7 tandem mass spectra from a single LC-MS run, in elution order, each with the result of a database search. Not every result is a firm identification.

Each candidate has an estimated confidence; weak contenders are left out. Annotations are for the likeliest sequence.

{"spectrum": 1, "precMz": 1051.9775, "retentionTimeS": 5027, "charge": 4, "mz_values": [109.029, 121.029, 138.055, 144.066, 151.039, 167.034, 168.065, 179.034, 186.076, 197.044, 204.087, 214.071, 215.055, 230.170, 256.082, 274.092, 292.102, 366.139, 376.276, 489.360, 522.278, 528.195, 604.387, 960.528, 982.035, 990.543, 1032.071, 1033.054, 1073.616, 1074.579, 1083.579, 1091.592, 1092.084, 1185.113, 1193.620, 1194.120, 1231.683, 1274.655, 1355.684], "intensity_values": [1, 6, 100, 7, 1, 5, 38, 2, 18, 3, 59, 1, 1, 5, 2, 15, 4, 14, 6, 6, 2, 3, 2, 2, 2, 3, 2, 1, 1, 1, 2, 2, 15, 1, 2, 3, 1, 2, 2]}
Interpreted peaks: 376.28 [y1+ +K(tmt)] | 489.36 [y2+ +I] | 604.39 [y3+ +D] | 960.53 [y6+ +NNQ] | 1073.62 [y7+ +I] | 1231.68 [y9+ +SA] | 522.28 [b2+ +(tmt)-YE] | 138.06 [HexNAc fragment] | 144.07 [HexNAc fragment] | 168.07 [HexNAc-2H2O] | 186.08 [HexNAc-H2O] | 204.09 [HexNAc] | 366.14 [HexHexNAc] | 528.20 [Hex2HexNAc] | 990.54 [Y0++] | 1092.08 [Y1++] | 1193.62 [Y2++] | 1274.66 [Y3++] | 1355.68 [Y4++] | 230.17 [whole tag] | 1194.12 [Y2++ iso1]
What it could be:
  (tmt)-YENLSAINNQDIK(tmt) carrying about 2223 Da of N-glycan of unsettled composition, taking the precursor as the M+2 isotope peak - fairly high

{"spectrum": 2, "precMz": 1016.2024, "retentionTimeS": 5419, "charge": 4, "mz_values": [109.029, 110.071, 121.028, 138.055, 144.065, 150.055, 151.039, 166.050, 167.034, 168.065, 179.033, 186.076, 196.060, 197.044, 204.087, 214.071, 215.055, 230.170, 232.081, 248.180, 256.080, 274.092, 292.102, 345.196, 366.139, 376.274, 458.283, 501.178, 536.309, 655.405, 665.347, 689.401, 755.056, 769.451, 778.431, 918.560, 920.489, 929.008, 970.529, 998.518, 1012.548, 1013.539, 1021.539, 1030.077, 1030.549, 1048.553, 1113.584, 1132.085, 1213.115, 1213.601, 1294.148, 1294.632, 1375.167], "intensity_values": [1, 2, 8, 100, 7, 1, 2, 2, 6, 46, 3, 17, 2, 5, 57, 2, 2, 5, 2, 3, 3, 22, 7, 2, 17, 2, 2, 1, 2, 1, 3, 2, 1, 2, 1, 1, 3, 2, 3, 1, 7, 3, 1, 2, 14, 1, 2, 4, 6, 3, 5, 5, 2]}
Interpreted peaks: 376.27 [y1+ +K(tmt)] | 536.31 [y2+ +C(cam)] | 665.35 [y3+ +E] | 778.43 [y4+ +I] | 1012.55 [y6+ +PH] | 1113.58 [y7+ +T] | 138.06 [HexNAc fragment] | 144.07 [HexNAc fragment] | 168.07 [HexNAc-2H2O] | 186.08 [HexNAc-H2O] | 204.09 [HexNAc] | 274.09 [NeuAc-H2O] | 292.10 [NeuAc] | 366.14 [HexHexNAc] | 755.06 [Y2+++] | 929.01 [Y0++] | 1030.55 [Y1++] | 1132.09 [Y2++] | 1213.12 [Y3++] | 1294.15 [Y4++] | 1375.17 [Y5++] | 110.07 [immonium H] | 230.17 [whole tag]
What it could be:
  (tmt)-N(HexNAc4Hex5NeuAc2)LTWTPHIEC(cam)K(tmt) - fairly high

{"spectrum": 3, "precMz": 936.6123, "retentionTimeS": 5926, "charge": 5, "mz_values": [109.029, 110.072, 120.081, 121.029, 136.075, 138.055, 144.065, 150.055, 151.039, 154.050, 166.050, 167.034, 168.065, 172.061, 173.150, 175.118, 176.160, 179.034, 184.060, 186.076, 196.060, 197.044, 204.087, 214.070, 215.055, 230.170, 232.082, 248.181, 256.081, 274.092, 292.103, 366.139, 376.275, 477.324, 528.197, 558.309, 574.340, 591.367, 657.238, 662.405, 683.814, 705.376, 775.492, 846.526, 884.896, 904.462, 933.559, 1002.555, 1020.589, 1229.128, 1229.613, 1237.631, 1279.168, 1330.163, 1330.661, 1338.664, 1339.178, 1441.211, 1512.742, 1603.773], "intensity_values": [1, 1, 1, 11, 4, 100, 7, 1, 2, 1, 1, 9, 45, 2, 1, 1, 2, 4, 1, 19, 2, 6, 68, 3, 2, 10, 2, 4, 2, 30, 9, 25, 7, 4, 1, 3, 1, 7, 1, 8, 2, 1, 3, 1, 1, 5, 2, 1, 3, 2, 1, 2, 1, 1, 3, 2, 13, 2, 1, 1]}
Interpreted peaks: 376.28 [y1+ +K(tmt)] | 477.32 [y2+ +T] | 591.37 [y3+ +N] | 662.41 [y4+ +A] | 775.49 [y5+ +L] | 846.53 [y6+ +A] | 933.56 [y7+ +S] | 1020.59 [y8+ +S] | 558.31 [b3+ +(tmt)-VND] | 705.38 [b4+ +F] | 574.34 [y3-NH3+] | 138.06 [HexNAc fragment] | 144.07 [HexNAc fragment] | 168.07 [HexNAc-2H2O] | 186.08 [HexNAc-H2O] | 204.09 [HexNAc] | 274.09 [NeuAc-H2O] | 292.10 [NeuAc] | 366.14 [HexHexNAc] | 528.20 [Hex2HexNAc] | 657.24 [HexHexNAcNeuAc] | 1237.63 [Y0++] | 1339.18 [Y1++] | 120.08 [immonium F] | 230.17 [whole tag]
What it could be:
  (tmt)-VNDFN(HexNAc4Hex5NeuAc2)C(cam)TTSSVSSALANTK(tmt) - fairly high

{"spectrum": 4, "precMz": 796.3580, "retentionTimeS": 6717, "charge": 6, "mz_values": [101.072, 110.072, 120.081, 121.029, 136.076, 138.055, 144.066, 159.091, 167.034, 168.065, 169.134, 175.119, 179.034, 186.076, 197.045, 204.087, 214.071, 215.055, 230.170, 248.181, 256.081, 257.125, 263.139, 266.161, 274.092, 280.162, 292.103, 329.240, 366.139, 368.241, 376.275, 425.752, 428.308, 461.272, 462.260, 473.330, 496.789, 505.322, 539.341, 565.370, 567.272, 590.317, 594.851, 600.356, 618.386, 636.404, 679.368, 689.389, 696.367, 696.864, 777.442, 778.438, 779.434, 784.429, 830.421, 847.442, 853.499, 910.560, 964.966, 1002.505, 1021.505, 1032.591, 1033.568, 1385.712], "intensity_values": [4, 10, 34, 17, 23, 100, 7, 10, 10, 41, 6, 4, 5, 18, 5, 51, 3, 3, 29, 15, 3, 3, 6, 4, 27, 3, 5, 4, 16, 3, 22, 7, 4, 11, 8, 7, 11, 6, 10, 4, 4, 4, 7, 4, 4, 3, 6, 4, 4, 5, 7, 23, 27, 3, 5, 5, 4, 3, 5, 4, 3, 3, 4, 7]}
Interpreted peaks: no ion series assigned
What it could be: no reliable match

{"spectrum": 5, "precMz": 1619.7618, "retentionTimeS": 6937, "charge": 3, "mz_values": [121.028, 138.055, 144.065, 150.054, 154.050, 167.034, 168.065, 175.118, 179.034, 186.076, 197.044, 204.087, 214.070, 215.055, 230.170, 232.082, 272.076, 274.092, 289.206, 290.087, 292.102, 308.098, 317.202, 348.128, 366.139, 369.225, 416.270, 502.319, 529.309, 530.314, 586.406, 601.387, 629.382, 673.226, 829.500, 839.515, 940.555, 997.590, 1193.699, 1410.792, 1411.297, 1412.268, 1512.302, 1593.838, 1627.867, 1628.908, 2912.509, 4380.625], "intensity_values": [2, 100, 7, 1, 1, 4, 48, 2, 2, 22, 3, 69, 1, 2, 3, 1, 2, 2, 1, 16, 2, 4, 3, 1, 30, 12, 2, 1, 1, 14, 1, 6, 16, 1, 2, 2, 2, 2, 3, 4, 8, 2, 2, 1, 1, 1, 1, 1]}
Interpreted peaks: no ion series assigned
What it could be: none found

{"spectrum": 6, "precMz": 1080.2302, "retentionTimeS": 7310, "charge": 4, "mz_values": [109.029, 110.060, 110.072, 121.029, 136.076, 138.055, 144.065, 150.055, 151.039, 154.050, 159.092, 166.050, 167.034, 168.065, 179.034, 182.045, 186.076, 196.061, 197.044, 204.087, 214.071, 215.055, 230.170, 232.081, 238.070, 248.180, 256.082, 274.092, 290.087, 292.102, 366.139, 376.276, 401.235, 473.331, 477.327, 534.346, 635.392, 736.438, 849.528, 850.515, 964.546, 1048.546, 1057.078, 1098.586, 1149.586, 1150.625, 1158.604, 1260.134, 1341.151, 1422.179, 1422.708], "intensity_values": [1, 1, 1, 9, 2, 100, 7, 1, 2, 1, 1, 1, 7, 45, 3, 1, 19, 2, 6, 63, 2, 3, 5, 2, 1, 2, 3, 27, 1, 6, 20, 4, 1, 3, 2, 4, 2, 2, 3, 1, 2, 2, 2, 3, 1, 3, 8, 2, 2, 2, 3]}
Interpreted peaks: 376.28 [y1+ +K(tmt)] | 477.33 [y2+ +T] | 534.35 [y3+ +G] | 635.39 [y4+ +T] | 736.44 [y5+ +T] | 849.53 [y6+ +L] | 964.55 [y7+ +D] | 1150.63 [y8+ +W] | 401.24 [b2+ +(tmt)-GN] | 1149.59 [b7+] | 138.06 [HexNAc fragment] | 144.07 [HexNAc fragment] | 168.07 [HexNAc-2H2O] | 186.08 [HexNAc-H2O] | 204.09 [HexNAc] | 274.09 [NeuAc-H2O] | 292.10 [NeuAc] | 366.14 [HexHexNAc] | 1057.08 [Y0++] | 1158.60 [Y1++] | 1260.13 [Y2++] | 1341.15 [Y3++] | 1422.18 [Y4++] | 159.09 [immonium W] | 230.17 [whole tag]
What it could be:
  (tmt)-GN(HexNAc4Hex5NeuAc2)QTWFWDLTTGTK(tmt) - fairly high

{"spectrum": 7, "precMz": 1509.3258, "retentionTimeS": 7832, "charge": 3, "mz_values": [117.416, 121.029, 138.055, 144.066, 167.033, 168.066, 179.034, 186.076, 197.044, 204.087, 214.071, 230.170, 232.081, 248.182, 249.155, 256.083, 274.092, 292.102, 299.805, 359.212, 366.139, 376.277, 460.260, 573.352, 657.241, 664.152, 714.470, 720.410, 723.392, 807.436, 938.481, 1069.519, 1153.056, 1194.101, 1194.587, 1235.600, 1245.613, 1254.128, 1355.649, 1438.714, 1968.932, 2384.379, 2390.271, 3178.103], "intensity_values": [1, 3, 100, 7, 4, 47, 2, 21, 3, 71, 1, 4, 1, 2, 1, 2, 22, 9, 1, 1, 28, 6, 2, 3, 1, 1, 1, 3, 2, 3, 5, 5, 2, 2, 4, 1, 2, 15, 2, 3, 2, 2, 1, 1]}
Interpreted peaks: 376.28 [y1+ +K(tmt)] | 723.39 [y4+ +TMD] | 359.21 [b1+ +(tmt)-E] | 460.26 [b2+ +T] | 573.35 [b3+ +L] | 720.41 [b4+ +F] | 807.44 [b5+ +S] | 938.48 [b6+ +M] | 1069.52 [b7+ +M] | 138.06 [HexNAc fragment] | 144.07 [HexNAc fragment] | 168.07 [HexNAc-2H2O] | 186.08 [HexNAc-H2O] | 204.09 [HexNAc] | 274.09 [NeuAc-H2O] | 292.10 [NeuAc] | 366.14 [HexHexNAc] | 657.24 [HexHexNAcNeuAc] | 1254.13 [Y1++] | 1355.65 [Y2++] | 230.17 [whole tag]
What it could be:
  (tmt)-ETLFSMMPGLNMTMDK(tmt) plus an N-glycan near 2222 Da; its composition is open - fairly high

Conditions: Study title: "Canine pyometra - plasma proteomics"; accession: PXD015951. The specimen is from Canis lupus familiaris. Recorded for this sample: material: blood plasma. Digestion of the proteins employed trypsin. Which instrument? Q Exactive Plus.